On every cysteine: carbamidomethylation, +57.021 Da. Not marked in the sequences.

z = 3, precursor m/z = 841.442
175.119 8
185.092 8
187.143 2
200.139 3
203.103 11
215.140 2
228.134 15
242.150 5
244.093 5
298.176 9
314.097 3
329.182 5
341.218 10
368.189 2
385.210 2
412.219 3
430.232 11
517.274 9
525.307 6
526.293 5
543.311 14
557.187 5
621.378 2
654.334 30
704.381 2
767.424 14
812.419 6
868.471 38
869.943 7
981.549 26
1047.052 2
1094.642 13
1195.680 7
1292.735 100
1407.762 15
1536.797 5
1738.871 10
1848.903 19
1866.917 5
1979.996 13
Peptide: TTLNLIQDSEDPTLLTIHNIDR - almost certain, 99%
Formula: C108H180N30O39; Monoisotopic mass: 2521.3024 Da; Intensity explained: 97%; Cleavages seen: 17 of 21; Stretches of unproven order: L3-N4, N19-D21
Explained peaks:
y11	1292.735
y7	868.471
y5	654.334
y8	981.549
y16-H2O	1848.903
y12	1407.762
int. LN	228.134
b5	543.311
y6	767.424
y17	1979.996
y9	1094.642
b2	203.103
b4	430.232
int. LNL	341.218
y15	1738.871
y4	517.274
b3-H2O	298.176
y1	175.119
b2-H2O	185.092
y15²⁺	869.943
y10	1195.680
y14²⁺	812.419
b5-H2O	525.307
y13	1536.797
y16	1866.917
b5-NH3	526.293
int. QD	244.093
int. IQ	242.150
int. TLN	329.182
int. LN-CO	200.139
b4-H2O	412.219
y12²⁺	704.381
int. TL	215.140
int. TL-CO	187.143
y18²⁺	1047.052

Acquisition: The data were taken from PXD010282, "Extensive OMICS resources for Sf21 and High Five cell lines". Organisms in this study: Spodoptera frugiperda and Trichoplusia ni. Sample conditions: strain: High Five; material: cells; extract: tryptic peptides, high pH reversed-phase prefractionated; method: MaxQuant Andromeda peak list, HCD FTMS. For digestion, trypsin was used. The peak lists were processed by MaxQuant, which moves fragments of known charge to their 1+ m/z.